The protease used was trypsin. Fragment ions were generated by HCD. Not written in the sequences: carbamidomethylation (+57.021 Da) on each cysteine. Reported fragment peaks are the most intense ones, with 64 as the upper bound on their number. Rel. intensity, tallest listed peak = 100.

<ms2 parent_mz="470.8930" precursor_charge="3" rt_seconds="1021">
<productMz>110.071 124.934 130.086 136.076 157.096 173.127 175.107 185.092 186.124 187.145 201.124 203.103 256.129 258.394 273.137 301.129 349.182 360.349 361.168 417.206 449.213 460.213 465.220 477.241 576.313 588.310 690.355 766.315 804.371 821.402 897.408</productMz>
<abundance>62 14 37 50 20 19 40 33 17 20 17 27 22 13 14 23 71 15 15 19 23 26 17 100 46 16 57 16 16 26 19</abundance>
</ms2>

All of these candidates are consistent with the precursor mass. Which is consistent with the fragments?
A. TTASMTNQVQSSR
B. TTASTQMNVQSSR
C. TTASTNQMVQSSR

TTASTQMNVQSSR, candidate B.

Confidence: 0.99
Assignments: 477.241 = y4, 349.182 = y3, 690.355 = y6, 576.313 = y5, 175.107 = a2, 185.092 = b2-H2O, 203.103 = b2, 460.213 = y4-NH3, 821.402 = y7, 256.129 = b3-H2O, 465.220 = p-NH3 3+, 804.371 = y7-NH3, 361.168 = b4